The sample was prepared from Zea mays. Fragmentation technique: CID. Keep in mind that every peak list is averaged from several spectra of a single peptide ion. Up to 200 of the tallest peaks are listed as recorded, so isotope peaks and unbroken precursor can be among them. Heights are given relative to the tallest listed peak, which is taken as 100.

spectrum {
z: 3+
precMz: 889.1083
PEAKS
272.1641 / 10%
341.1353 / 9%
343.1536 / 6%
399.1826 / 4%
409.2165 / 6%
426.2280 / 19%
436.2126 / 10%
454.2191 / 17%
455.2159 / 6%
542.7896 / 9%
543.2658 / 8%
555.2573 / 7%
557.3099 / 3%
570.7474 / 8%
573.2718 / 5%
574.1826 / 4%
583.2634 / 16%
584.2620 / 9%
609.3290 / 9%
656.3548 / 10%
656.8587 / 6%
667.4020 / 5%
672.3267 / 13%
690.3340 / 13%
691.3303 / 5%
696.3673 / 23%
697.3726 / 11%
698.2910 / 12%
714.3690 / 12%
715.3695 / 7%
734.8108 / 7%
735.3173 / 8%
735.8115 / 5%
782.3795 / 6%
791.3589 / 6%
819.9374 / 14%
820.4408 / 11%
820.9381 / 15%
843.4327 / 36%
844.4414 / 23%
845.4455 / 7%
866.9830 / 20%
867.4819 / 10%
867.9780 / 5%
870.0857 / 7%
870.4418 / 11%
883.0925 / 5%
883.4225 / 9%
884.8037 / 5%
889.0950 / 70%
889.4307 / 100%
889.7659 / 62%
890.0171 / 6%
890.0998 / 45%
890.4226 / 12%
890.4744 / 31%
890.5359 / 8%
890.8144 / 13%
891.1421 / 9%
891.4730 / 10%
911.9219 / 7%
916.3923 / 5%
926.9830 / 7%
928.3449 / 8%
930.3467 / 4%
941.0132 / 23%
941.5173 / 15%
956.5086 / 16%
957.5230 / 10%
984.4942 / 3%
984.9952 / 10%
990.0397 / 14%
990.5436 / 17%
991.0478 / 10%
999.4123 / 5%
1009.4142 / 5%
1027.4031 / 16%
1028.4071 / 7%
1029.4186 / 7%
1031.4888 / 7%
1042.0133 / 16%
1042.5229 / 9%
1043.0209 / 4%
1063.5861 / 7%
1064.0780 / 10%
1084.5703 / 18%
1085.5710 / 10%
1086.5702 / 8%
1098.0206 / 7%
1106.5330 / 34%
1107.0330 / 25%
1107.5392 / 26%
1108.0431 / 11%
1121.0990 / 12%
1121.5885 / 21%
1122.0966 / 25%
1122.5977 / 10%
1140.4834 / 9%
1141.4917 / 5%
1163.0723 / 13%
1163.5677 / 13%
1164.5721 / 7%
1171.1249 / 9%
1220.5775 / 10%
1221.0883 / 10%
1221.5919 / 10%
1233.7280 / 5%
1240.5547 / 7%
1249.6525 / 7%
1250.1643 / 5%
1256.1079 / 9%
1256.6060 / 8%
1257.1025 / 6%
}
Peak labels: 272.1641 (y(2)+), 341.1353 (b(4)+), 343.1536 (int DGGL), 409.2165 (y(3)+), 426.2280 (a(5)+), 436.2126 (b(5)-H2O+), 454.2191 (b(5)+), 455.2159 (b(5)+ M+1), 542.7896 (y(9)++), 583.2634 (b(6)+), 584.2620 (b(6)+ M+1), 609.3290 (y(5)+), 656.3548 (y(12)++), 656.8587 (y(12)++ M+1), 696.3673 (y(6)+), 697.3726 (y(6)+ M+1), 698.2910 (b(7)+), 819.9374 (y(15)++), 820.4408 (y(15)++ M+1), 820.9381 (y(15)++ M+2), 843.4327 (y(7)+), 844.4414 (y(7)+ M+1), 845.4455 (y(7)+ M+2), 870.0857 (y(24)+++), 883.0925 (precursor-H2O+++), 883.4225 (precursor-NH3+++), 889.0950 (precursor+++), 889.4307 (precursor+++ M+1), 889.7659 (precursor+++ M+2), 890.0998 (precursor+++ M+3), 926.9830 (y(17)++), 928.3449 (b(9)+), 956.5086 (y(8)+), 957.5230 (y(8)+ M+1), 984.4942 (y(18)++), 999.4123 (a(10)+), 1009.4142 (b(10)-H2O+), 1027.4031 (b(10)+), 1028.4071 (b(10)+ M+1), 1029.4186 (b(10)+ M+2), 1042.0133 (y(19)++), 1042.5229 (y(19)++ M+1), 1043.0209 (y(19)++ M+2), 1084.5703 (y(9)+), 1085.5710 (y(9)+ M+1), 1086.5702 (y(9)+ M+2), 1098.0206 (y(20)-NH3++), 1106.5330 (y(20)++), 1107.0330 (y(20)++ M+1), 1107.5392 (y(20)++ M+2), 1108.0431 (y(20)++ M+3), 1140.4834 (b(11)+), 1141.4917 (b(11)+ M+1), 1163.0723 (y(21)++), 1163.5677 (y(21)++ M+1), 1220.5775 (y(22)++), 1221.0883 (y(22)++ M+1), 1221.5919 (y(22)++ M+2), 1256.1079 (y(23)++), 1256.6060 (y(23)++ M+1), 1257.1025 (y(23)++ M+2)
Peptide candidates: {"GPADIEDDDVLVDGGLQLFSSLHPR": "99%"}
PTMs: none
Elemental formula: C116H181N31O41
Matched intensity: 65%
Bond coverage: 19 of 24